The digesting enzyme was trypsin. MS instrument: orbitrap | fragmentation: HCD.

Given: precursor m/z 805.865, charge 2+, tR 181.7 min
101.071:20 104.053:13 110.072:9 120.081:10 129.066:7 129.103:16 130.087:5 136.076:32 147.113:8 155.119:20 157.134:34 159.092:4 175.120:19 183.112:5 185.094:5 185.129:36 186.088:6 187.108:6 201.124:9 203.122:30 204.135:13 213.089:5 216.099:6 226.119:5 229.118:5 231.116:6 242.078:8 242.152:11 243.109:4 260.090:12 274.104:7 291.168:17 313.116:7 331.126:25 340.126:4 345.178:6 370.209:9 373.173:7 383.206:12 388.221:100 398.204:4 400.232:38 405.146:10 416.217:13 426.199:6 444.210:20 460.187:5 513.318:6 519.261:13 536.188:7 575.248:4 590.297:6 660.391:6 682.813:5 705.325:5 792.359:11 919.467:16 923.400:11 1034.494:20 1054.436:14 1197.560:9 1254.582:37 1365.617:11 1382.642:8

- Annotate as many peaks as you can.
  y1 +K: 147.11
y2 +G: 204.14
y3 +S: 291.17
y4 +P: 388.22
y5 +M: 519.26
y6 +A: 590.30
y7 +D: 705.33
y8 +S: 792.36
y9 +M: 923.40
y10 +M: 1054.44
b2 +IA: 185.13
b3 +G: 242.15
b5 +SD: 444.21
y1-H2O: 129.10
y1-NH3: 130.09
y2-NH3: 187.11
y4-H2O: 370.21
b5-H2O: 426.20
a2: 157.13
a5: 416.22
int. AG-CO: 101.07
int. AG: 129.07
int. PS: 185.09
int. DI-CO: 201.12
int. AGS: 216.10
int. DI: 229.12
int. GSD-H2O: 242.08
int. GSD: 260.09
int. SDA: 274.10
int. AGSD: 331.13
int. GSDI: 373.17
int. MSDA: 405.15
immonium M: 104.05

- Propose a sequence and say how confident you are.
  IAGSDIMMSDAMPSGK (99%)